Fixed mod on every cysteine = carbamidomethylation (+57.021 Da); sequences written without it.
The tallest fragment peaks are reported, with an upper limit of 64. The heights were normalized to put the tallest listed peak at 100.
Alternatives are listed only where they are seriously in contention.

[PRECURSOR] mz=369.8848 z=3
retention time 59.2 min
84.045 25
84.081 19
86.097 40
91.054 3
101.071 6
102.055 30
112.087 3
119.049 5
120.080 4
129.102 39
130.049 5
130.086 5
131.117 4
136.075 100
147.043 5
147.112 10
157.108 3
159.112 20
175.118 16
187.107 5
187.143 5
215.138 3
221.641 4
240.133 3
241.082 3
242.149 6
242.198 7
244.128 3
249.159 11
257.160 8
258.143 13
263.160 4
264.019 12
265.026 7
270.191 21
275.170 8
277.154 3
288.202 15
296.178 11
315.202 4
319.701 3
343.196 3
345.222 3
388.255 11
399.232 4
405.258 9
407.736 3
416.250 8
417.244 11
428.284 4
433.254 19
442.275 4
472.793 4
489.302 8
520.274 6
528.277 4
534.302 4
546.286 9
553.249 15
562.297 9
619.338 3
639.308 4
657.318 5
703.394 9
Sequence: YLKDVTLQK [0.99]
Modifications: none | Chemical formula: C51H86N12O15 | Precursor error: -0.9 ppm | Matched intensity: 54% | Cleavages seen: 8 of 8 | Source protein: Large ribosomal subunit protein uL22 (RPL17, P18621) | Position in protein: 47-55 | Precursor neutral mass: 1106.633 Da | Order not fixed by the main ion series: none
Peak labels:
  136.075 immonium Y
  86.097 immonium L/I
  129.102 y1-H2O
  84.045 immonium Q-NH3
  84.081 immonium K-NH3
  258.143 y2-NH3
  388.255 y3
  249.159 a2
  417.244 b7(2+)
  147.112 y1
  703.394 y6
  489.302 y4
  275.170 y2
  257.160 y2-H2O
  416.250 y7(2+)
  520.274 b4
  101.071 immonium Q
  130.086 y1-NH3
  472.793 y8(2+)
  343.196 y6-H2O(2+)
  277.154 b2
  407.736 y7-NH3(2+)
  619.338 b5

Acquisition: The study's record names Homo sapiens and Mus musculus. Digestion was done with trypsin. The data come from Q Exactive.